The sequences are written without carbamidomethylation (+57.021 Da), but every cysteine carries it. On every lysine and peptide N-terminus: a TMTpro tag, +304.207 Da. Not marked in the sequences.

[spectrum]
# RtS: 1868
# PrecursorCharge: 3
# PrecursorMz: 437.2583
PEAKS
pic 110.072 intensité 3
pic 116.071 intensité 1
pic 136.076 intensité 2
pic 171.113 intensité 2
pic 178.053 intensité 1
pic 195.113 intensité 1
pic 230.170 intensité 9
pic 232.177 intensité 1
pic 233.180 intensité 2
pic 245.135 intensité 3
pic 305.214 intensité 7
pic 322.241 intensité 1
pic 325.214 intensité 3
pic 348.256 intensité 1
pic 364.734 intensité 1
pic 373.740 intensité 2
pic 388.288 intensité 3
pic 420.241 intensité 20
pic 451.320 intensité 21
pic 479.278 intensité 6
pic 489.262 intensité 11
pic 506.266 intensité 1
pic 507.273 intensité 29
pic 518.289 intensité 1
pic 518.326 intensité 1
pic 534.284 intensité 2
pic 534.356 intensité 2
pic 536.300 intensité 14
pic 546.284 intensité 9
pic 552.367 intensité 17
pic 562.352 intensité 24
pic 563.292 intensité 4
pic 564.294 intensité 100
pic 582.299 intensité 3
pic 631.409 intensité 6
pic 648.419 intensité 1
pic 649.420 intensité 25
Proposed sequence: DSGPPTK, near certain, 99%
Modified residues: only the fixed ones | Elemental formula: C45[13C]14H98N10[15N]4O18 | Calculated mass: 1308.7535 Da | Bonds covered: 6 of 6 | Observed mass: 1308.753 Da | Order not fixed by the main ion series: none
Peak labels:
int. PP	195.113
cleaved tag	305.214
y3++	325.214
y4-H2O++	364.734
y4++	373.740
b1	420.241
y1	451.320
a2	479.278
b2-H2O	489.262
b2	507.273
y2-H2O	534.356
a3	536.300
b3-H2O	546.284
y2	552.367
b3	564.294
y3-H2O	631.409
y3	649.420

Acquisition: The biological material was derived from Homo sapiens. PC3 cells treated with gemfibrozil or DMSO, heat-challenged at several temperatures, soluble proteins digested, TMT16 labelled and pooled per temperature, fractionated offline, analysed on a Q Exactive. Conditions of this sample: strain: PC3; fraction: 7. Digestion of the proteins employed trypsin. Run on Q Exactive, fragmented with HCD.